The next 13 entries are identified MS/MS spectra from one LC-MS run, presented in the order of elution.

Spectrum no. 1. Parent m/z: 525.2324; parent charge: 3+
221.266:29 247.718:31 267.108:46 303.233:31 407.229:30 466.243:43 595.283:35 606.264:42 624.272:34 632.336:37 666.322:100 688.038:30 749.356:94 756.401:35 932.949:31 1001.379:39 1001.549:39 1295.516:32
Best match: HEQGATHM[Oxidation]AEGYAR, high, 90%
Chemical formula: C64H96N22O23S
Interpreted peaks:
267.108,b2
466.243,y4
595.283,y5
606.264,b6-H2O
624.272,b6
666.322,y6
749.356,y7-CH4SO

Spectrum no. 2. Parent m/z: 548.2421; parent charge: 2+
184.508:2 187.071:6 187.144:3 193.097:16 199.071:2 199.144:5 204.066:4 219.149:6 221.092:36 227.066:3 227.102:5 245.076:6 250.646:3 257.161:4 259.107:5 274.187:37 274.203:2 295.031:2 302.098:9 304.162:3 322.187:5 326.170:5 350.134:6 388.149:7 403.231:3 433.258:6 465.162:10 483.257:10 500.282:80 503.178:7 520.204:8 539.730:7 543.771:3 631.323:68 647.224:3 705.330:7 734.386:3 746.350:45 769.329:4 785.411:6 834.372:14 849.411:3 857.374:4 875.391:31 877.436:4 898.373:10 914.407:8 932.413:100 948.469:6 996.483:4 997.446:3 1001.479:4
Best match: YGEDMPEVR, very high, 99%
Chemical formula: C46H70N12O17S
Interpreted peaks:
187.071,internal GE
193.097,a2
221.092,b2
227.066,internal ED-H2O
227.102,internal PE
245.076,internal ED
250.646,y4 2+
257.161,y2-NH3
274.187,y2
302.098,internal GED
326.170,internal PEV
350.134,b3
403.231,y3
465.162,b4
483.257,y4-NH3
500.282,y4
539.730,p-NH3 2+
631.323,y5
746.350,y6
857.374,y7-H2O
875.391,y7
914.407,y8-H2O
932.413,y8

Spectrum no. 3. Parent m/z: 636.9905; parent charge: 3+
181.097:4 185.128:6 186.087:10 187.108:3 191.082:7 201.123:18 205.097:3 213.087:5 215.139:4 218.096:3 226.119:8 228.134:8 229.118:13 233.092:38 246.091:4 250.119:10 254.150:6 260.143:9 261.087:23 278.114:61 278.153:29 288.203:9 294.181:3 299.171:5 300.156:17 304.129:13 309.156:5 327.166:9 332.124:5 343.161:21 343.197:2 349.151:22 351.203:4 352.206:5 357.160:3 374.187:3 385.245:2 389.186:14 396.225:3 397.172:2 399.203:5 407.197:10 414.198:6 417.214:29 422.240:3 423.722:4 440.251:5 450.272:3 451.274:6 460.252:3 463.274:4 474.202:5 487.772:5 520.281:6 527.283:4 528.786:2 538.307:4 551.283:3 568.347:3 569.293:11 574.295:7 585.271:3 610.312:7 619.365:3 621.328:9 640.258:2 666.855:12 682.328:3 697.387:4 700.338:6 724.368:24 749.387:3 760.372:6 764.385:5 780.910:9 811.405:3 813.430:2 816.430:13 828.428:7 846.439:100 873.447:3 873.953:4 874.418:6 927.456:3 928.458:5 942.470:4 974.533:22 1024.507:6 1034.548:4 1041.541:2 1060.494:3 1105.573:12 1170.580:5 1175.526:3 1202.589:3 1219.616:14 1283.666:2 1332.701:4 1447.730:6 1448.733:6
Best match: YNAIDLNMKPQTIEMK, very high, 99%
Chemical formula: C83H137N21O26S2
Interpreted peaks:
185.128,internal AI
186.087,internal NA
201.123,internal ID-CO
215.139,internal TI
218.096,internal NM-CO
226.119,internal PQ
228.134,internal LN
229.118,internal ID
246.091,internal NM
250.119,a2
260.143,y2-H2O
261.087,b2-NH3
278.114,b2
278.153,y2
299.171,internal NAI
300.156,internal AID
309.156,internal PQT-H2O
327.166,internal PQT
332.124,b3-NH3
343.161,internal DLN
343.197,internal QTI
349.151,b3
374.187,internal NMK
389.186,y3-H2O
407.197,y3
414.198,internal NAID
423.722,y7 2+
440.251,internal PQTI
474.202,internal DLNM
487.772,y8 2+
520.281,y4
569.293,internal PQTIE
610.312,y10 2+
621.328,y5
666.855,y11 2+
700.338,internal PQTIEM
724.368,y12 2+
749.387,y6
780.910,y13 2+
816.430,y14 2+
828.428,y7-H2O
846.439,y7
873.447,y15 2+
873.953,y15 2+ isotope
974.533,y8
1105.573,y9
1202.589,y10-NH3
1219.616,y10
1332.701,y11
1447.730,y12
1448.733,y12 isotope

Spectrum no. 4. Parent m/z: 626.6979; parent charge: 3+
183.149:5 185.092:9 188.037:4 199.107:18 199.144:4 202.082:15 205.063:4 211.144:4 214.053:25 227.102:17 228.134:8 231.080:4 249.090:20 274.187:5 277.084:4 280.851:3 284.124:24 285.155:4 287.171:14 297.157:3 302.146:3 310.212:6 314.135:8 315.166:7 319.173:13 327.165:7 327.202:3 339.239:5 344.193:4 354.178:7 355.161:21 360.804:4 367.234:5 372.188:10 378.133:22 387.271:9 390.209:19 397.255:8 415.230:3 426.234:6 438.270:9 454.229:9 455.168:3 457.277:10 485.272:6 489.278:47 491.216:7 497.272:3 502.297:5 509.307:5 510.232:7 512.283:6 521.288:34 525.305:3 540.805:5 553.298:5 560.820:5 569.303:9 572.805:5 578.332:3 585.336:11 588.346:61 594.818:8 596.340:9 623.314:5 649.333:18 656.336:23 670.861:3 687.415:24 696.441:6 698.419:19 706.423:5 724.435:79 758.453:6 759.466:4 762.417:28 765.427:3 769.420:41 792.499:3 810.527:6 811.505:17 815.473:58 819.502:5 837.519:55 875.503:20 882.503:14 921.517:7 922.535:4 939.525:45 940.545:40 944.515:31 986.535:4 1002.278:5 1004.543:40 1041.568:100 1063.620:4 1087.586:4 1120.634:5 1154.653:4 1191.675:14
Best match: KSAAGPLVIPEGAVVVAGSR, very high, 99%
Chemical formula: C83H144N24O25
Interpreted peaks:
183.149,internal PL-CO
199.107,b2-NH3
199.144,internal VV
211.144,internal PL
227.102,internal PE
228.134,internal GAV
284.124,internal PEG
287.171,b3
297.157,internal AAGP
302.146,y3-NH3
310.212,internal PLV
315.166,internal VAGS
319.173,y3
327.202,internal GAVV
355.161,internal PEGA
367.234,internal GPLV
390.209,y4
415.230,b5
454.229,internal PEGAV
489.278,y5
512.283,b6
521.288,y11 2+
553.298,internal PEGAVV
560.820,b12 2+
588.346,y6
596.340,b13 2+
687.415,y7
696.441,a8
706.423,b8-H2O
724.435,b8
758.453,y8
815.473,y9
819.502,b9-H2O
837.519,b9
875.503,y19 2+
944.515,y10
1041.568,y11
1063.620,b11
1120.634,b12
1154.653,y12
1191.675,b13
Probable second peptide in the scan: TM[Oxidation]ELLM[Oxidation]DLVR (2+, m/z 626.82): b2 249.090, y2 274.187, b3 378.133, y3 387.271, b4 491.216, y4 502.297, y5 649.333, y6 762.417, y8 1004.543

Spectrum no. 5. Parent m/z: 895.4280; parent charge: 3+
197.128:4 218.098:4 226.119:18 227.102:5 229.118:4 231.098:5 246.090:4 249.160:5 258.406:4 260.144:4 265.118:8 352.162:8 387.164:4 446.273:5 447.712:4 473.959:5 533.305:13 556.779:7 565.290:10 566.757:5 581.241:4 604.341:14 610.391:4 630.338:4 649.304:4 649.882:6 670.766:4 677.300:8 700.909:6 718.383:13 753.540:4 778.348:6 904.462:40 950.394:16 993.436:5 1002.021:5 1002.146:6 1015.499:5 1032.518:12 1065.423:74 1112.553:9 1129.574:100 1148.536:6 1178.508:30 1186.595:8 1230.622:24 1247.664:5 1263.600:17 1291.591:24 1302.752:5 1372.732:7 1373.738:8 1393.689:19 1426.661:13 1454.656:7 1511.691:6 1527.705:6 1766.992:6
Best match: YRDNQTGDDLLYTPQWNASTGLR, very high, 99%
Chemical formula: C116H174N34O40
Interpreted peaks:
226.119,internal PQ
229.118,internal DL
265.118,internal YT
446.273,y4
533.305,y5
556.779,y10-NH3 2+
565.290,y10 2+
581.241,b10-NH3 2+
604.341,y6
649.304,a5
677.300,b5
718.383,y7
778.348,b6
904.462,y8
950.394,b8
1015.499,y9-NH3
1032.518,y9
1065.423,b9
1112.553,y10-NH3
1129.574,y10
1178.508,b10
1230.622,y11
1263.600,a11
1291.591,b11
1393.689,y12
1426.661,a12
1454.656,b12

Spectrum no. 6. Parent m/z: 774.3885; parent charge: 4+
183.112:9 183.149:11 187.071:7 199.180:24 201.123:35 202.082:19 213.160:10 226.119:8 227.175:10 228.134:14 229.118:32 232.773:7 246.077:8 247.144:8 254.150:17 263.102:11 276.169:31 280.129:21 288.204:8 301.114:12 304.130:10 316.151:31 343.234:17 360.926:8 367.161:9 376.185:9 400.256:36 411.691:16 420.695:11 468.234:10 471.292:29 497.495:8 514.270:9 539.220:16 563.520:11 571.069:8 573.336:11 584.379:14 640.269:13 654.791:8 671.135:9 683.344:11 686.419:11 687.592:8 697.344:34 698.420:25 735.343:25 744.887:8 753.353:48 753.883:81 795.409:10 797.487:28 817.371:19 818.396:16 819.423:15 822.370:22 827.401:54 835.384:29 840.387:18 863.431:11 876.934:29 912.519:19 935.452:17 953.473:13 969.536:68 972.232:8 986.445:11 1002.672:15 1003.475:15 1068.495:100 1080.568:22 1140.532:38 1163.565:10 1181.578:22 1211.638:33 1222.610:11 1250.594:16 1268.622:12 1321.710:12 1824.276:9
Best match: EVFKTDDPAHPGVLM[Oxidation]VMNQGDVNLAGPVK, very high, 99%
Chemical formula: C135H216N36O43S2
Interpreted peaks:
201.123,a2
213.160,internal VL
226.119,internal AGP
228.134,internal NL
229.118,b2
247.144,internal VF
254.150,internal PGV
276.169,internal FK
301.114,internal QGD
343.234,y3
376.185,b3
400.256,y4
471.292,y5
514.270,internal PGVLM[Oxidation]
584.379,y6
697.344,b13 2+
698.420,y7
753.883,b14 2+
797.487,y8
817.371,b7-H2O
818.396,b15-H2O 2+
827.401,b15 2+
835.384,b7
876.934,b16 2+
912.519,y9
969.536,y10
986.445,b9-NH3
1003.475,b9
1080.568,y11-NH3
1140.532,b10
1211.638,y12

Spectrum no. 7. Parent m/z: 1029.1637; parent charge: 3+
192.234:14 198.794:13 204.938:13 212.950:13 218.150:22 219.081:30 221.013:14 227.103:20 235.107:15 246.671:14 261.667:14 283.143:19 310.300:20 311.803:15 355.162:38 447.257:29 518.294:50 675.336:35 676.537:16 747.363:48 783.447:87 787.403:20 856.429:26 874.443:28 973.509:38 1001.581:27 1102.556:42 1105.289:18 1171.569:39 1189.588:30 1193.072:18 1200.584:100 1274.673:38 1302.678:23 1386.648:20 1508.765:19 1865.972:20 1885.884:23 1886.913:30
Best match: YGRPLAESVESISFYADPEQVNDAGATAK, high, 90%
Chemical formula: C135H205N35O48
Interpreted peaks:
218.150,y2
227.103,internal PE
235.107,internal SF
355.162,internal PEQ
447.257,y5
518.294,y6
747.363,y8
787.403,b7
856.429,b8-H2O
874.443,b8
973.509,b9
1102.556,b10
1171.569,b11-H2O
1189.588,b11
1200.584,y12
1274.673,a12
1302.678,b12
1386.648,y14
1885.884,b17

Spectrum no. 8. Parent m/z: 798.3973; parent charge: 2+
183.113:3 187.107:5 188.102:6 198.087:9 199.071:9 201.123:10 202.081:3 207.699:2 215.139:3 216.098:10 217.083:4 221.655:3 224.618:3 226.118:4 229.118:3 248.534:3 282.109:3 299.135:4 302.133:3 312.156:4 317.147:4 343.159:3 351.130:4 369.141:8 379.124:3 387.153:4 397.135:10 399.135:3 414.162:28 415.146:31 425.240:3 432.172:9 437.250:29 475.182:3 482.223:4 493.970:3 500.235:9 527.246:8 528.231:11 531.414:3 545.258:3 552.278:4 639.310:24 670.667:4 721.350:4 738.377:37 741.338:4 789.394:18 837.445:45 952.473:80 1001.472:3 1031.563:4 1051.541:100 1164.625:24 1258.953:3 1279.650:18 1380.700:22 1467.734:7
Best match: QSTDIVDVVSDYVR, very high, 99%
Chemical formula: C68H110N18O26
Interpreted peaks:
187.107,internal VS
188.102,a2
198.087,b2-H2O
199.071,b2-NH3
201.123,internal DI-CO
216.098,b2
217.083,internal TD
229.118,internal DI
299.135,b3-H2O
302.133,internal VSD
317.147,b3
414.162,b4-H2O
415.146,b4-NH3
432.172,b4
437.250,y3
527.246,b5-H2O
528.231,b5-NH3
545.258,b5
552.278,y4
639.310,y5
721.350,y6-NH3
738.377,y6
741.338,b7-H2O
789.394,p-H2O 2+
837.445,y7
952.473,y8
1051.541,y9
1164.625,y10
1279.650,y11
1380.700,y12
1467.734,y13

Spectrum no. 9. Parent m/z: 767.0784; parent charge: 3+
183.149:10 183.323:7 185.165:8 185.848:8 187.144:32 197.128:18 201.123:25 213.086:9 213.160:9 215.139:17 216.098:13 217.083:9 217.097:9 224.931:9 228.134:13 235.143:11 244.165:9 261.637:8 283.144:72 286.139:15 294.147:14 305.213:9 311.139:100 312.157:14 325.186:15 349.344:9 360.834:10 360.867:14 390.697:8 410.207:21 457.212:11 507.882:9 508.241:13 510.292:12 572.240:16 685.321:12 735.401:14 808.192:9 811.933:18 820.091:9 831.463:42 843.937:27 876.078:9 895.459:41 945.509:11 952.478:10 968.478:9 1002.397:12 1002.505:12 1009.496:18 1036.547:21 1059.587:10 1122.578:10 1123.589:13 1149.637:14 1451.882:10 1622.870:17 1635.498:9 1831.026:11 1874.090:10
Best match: ITDIGIPVM[Oxidation]GHLGLMPQSIYK, high, 90%
Chemical formula: C104H171N25O29S2
Interpreted peaks:
187.144,a2
197.128,b2-H2O
215.139,b2
286.139,internal DIG
312.157,b3-H2O
510.292,y4
735.401,y6
811.933,y15-CH4SO 2+
843.937,y15 2+
1036.547,y9
1149.637,y10
1622.870,y15-CH4SO

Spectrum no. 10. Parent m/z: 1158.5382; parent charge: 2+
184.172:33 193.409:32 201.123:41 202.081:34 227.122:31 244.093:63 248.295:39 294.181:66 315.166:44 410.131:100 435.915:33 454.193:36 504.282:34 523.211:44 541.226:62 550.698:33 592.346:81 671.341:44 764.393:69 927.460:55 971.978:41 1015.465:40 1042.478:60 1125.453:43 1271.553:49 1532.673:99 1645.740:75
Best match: GADISNILNFNDDYGDAQVFK, high, 90%
Chemical formula: C102H150N26O36
Interpreted peaks:
201.123,internal IS
202.081,internal SN
244.093,b3
294.181,y2
315.166,internal ISN
504.282,y4-NH3
541.226,b6-NH3
592.346,y5
671.341,b7
764.393,y7
927.460,y8
1042.478,y9
1271.553,y11
1532.673,y13
1645.740,y14

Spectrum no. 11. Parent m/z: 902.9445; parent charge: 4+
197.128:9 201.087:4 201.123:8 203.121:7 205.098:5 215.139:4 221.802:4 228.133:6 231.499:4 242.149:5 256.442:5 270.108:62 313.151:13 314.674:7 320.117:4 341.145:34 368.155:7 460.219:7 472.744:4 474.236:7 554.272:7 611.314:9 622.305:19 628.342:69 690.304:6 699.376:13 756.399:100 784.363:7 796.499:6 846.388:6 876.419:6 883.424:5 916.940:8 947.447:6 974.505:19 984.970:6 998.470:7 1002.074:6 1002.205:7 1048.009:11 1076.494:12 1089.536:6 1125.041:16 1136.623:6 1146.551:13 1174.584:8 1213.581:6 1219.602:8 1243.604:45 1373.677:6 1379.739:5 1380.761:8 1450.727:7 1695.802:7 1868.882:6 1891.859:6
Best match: VMKDSTDVAEYLLTEHYVATVPGDAFGAPENLR, high, 90%
Chemical formula: C160H246N40O53S
Interpreted peaks:
197.128,internal VP
201.087,internal AE
201.123,internal TV
203.121,a2
205.098,internal FG
215.139,internal LT
228.133,internal NL
270.108,internal PGD
314.674,y5 2+
341.145,internal PEN
368.155,internal TEH
474.236,b4
611.314,y5-NH3
622.305,y12 2+
628.342,y5
699.376,y6
756.399,y7
876.419,b8
916.940,b16 2+
947.447,b9
974.505,y9
998.470,b17 2+
1048.009,b18 2+
1076.494,b10
1089.536,y10
1125.041,b20-H2O 2+
1146.551,y11
1174.584,b21-H2O 2+
1243.604,y12
1695.802,b15

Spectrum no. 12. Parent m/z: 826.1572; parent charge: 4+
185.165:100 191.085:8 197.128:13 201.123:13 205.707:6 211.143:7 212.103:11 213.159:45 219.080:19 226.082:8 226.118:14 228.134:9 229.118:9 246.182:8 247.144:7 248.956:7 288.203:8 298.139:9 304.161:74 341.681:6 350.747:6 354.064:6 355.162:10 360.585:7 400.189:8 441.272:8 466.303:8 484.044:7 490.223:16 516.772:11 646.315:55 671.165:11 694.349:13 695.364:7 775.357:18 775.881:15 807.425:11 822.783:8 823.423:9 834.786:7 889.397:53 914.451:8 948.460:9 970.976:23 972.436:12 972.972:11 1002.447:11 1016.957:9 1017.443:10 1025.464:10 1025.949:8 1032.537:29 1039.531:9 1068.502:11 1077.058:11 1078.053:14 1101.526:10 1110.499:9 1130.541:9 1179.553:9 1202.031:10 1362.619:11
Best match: LVIDSVAALHFVSEHSGIYNLM[Oxidation]NEGVADER, high, 90%
Chemical formula: C144H225N39O48S
Interpreted peaks:
185.165,a2
201.123,internal ID-CO
213.159,b2
228.134,internal NL
229.118,internal ID
247.144,internal FV
304.161,y2
441.272,b4
490.223,y4
646.315,y6
775.357,y7
889.397,y8
972.436,y9-CH4SO
1068.502,y19 2+
1077.058,b20 2+
1202.031,y21-NH3 2+
1362.619,y12-CH4SO

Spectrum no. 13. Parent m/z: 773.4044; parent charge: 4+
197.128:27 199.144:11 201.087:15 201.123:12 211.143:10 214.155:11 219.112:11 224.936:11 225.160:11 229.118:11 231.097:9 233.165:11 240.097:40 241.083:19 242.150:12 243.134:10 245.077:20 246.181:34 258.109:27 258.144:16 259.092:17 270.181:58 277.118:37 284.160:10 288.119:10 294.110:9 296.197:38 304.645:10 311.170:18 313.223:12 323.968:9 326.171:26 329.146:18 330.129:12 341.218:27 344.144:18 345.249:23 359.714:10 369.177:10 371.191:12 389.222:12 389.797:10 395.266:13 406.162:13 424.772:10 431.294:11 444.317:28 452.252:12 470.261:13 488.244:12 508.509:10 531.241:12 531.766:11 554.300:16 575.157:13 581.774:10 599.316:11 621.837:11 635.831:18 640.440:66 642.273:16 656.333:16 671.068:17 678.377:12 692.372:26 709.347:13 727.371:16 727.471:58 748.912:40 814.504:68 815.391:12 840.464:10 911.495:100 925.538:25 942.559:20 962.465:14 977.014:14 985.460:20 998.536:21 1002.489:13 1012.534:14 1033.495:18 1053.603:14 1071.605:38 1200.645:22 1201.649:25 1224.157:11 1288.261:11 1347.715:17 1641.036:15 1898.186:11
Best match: GIVAFSAEEAKQAAEQLFEEQSSPVVVVK, high, 90%
Chemical formula: C138H220N34O46
Interpreted peaks:
246.181,y2
270.181,b3
284.160,internal SPV
288.119,internal SAE
296.197,internal PVV
313.223,a4
329.146,internal AEQ
330.129,internal AEE
341.218,b4
345.249,y3
371.191,internal EQL
395.266,internal PVVV
406.162,internal FEE
444.317,y4
640.440,y6
727.471,y7
814.504,y8
925.538,y9-NH3
942.559,y9
1071.605,y10
1200.645,y11
1201.649,y11 isotope
1347.715,y12

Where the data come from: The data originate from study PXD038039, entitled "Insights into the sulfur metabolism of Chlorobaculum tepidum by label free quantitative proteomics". Organism: Chlorobaculum tepidum TLS. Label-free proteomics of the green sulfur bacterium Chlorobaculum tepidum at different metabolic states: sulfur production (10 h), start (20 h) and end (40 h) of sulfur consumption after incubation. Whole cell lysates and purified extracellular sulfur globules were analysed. The sample: material: whole cell lysate; time: 20 hours post incubation. The peptides come from proteins digested with trypsin. Peptides were fragmented with HCD.